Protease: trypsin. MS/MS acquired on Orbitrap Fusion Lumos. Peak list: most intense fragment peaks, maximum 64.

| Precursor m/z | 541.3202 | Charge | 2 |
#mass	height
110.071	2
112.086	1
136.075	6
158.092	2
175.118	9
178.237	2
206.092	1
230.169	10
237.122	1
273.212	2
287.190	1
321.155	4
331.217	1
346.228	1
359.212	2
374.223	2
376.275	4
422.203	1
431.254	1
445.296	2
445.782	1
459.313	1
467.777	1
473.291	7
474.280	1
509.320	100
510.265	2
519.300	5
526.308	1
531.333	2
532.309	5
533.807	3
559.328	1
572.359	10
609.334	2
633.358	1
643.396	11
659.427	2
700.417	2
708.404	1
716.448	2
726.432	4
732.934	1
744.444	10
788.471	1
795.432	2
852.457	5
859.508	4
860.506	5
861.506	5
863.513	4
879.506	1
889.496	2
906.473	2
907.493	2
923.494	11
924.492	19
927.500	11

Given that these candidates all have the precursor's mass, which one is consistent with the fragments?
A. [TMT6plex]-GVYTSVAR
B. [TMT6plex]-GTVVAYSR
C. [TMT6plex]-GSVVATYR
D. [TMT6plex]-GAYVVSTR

C; [TMT6plex]-GSVVATYR. Number of matched b and y ions: 4 for A, 4 for B, 11 for C and 4 for D.

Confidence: 90%
Explained peaks:
ion	m/z
R-NH3 immonium	112.086
Y immonium	136.075
y1-NH3	158.092
y1	175.118
cleaved tag	230.169
b1	287.190
y2-NH3	321.155
a2	346.228
b2	374.223
y3-NH3	422.203
a3	445.296
b3	473.291
y4	510.265
precursor-H2O 2+	532.309
b4	572.359
y5	609.334
b5	643.396
y6	708.404
a6	716.448
b6-H2O	726.432
b6	744.444
y7	795.432
b7-H2O	889.496